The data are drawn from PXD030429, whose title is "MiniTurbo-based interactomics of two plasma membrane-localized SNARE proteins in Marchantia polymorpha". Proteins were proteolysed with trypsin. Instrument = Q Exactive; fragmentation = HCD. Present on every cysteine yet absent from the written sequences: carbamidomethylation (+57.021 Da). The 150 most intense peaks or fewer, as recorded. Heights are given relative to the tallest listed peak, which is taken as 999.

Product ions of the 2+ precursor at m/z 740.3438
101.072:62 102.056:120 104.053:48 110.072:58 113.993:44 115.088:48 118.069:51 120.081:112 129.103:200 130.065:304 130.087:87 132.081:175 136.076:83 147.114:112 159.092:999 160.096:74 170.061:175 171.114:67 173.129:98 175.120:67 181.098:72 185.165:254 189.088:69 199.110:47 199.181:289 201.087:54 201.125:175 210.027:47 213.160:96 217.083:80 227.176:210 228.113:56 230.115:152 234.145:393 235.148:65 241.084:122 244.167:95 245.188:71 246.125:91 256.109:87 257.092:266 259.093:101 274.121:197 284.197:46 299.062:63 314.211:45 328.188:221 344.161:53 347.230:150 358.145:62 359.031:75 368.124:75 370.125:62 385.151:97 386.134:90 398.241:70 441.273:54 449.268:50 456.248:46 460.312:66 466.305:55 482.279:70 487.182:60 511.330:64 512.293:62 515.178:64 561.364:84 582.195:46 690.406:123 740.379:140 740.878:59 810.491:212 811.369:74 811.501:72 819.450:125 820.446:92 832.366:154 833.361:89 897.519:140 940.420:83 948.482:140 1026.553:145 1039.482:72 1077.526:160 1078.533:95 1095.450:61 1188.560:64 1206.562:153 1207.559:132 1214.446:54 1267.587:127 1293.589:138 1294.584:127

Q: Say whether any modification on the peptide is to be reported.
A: No, none to report.

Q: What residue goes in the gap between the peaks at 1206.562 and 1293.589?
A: A residue mass of 87.032, that of serine (S), matches the observed gap of 87.027.

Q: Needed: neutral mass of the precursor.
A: Result 1478.673 Da; calc: (m/z − 1.00728) × 2.

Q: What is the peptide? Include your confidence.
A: WSEEEEETLISK
Certainty: high, 99%
Lower-ranked matches: none

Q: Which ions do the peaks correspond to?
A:
- imm(W), 159.09
- y2, 234.15
- y1-18, 129.10
- b2, 274.12
- y9, 1077.53
- y10, 1206.56
- y3, 347.23
- y8, 948.48
- y11, 1293.59
- y10 M+1, 1207.56
- y11 M+1, 1294.58
- y7, 819.45
- y6, 690.41
- imm(E), 102.06
- y1, 147.11
- b3-18, 385.15
- y9 M+1, 1078.53
- y7 M+1, 820.45
- a2, 246.13
- b2-18, 256.11
- y1-17, 130.09
- y5, 561.36
- imm(W) M+1, 160.10
- y4, 460.31
- y2 M+1, 235.15
- y10-18, 1188.56
- LIS internal, 314.21

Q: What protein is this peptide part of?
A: Uncharacterized protein (AXG93_1335s1110, A0A176W683), residues 49 to 60.